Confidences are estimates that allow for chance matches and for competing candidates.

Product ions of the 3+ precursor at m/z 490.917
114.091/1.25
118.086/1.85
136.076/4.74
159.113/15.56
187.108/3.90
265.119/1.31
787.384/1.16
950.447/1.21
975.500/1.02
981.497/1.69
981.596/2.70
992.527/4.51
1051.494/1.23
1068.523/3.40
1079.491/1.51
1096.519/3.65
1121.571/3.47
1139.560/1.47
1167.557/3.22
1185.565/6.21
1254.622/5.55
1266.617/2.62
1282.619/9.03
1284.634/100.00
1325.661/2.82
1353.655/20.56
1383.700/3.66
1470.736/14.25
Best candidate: SVYEYRRAQEAV
Reliability: 99%
Modified residues: none; Molecular formula: C64H99N19O21; Theoretical neutral mass: 1469.7263 Da; Intensity explained: 87%; Cleavages seen: 6 of 11; Protein match: 5-oxoprolinase (OPLAH, O14841); Location: 1277-1288; Measured neutral mass: 1469.729 Da; Stretches of unproven order: Y5-E10
Explained peaks: 118.086 (y1) | 136.076 (imm(Y)) | 159.113 (a2) | 187.108 (b2) | 975.500 (y8-17) | 992.527 (y8) | 1121.571 (y9) | 1254.622 (a10) | 1266.617 (y10-18) | 1282.619 (b10) | 1284.634 (y10) | 1325.661 (a11) | 1353.655 (b11) | 1383.700 (y11) | 1470.736 (precursor)

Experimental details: The sample was sourced from Homo sapiens. Keep in mind that nobody digested this sample with a protease before measuring it. The experiment used Orbitrap Fusion as its mass spectrometer.